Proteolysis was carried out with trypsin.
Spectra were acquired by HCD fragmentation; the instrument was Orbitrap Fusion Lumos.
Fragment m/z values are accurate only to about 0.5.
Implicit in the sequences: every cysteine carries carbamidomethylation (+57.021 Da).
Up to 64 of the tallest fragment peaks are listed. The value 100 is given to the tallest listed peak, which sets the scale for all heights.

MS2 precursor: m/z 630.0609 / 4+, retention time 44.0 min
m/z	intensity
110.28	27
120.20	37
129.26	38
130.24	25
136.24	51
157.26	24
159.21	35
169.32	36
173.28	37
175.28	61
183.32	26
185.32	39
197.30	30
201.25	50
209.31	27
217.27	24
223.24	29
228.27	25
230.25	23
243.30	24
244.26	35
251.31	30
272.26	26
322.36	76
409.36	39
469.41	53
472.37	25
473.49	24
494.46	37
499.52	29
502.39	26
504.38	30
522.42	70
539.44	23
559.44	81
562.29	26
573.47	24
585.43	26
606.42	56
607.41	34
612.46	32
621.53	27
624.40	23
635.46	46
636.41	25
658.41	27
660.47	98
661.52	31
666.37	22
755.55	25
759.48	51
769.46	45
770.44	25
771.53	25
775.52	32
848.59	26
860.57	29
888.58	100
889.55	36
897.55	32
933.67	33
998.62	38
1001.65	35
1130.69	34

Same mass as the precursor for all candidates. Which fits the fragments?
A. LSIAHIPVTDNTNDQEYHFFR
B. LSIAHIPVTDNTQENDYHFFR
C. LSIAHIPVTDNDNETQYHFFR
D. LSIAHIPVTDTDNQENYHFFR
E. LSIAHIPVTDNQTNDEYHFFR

Selected: C, LSIAHIPVTDNDNETQYHFFR. Count the b and y ions that match: 10 for A, 11 for B, 13 for C, 10 for D and 10 for E.

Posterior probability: 99%
Peaks accounted for:
- y1, 175.28
- y2, 322.36
- y3, 469.41
- y4, 606.42
- y5, 769.46
- y6, 897.55
- y7, 998.62
- y9++, 621.53
- y16+++, 666.37
- b2, 201.25
- b5, 522.42
- b6, 635.46
- y1-H2O, 157.26
- b2-H2O, 183.32
- b5-H2O, 504.38
- a2, 173.28
- immonium H, 110.28
- immonium F, 120.20
- immonium Y, 136.24
- b6 M+1, 636.41
- y5 M+1, 770.44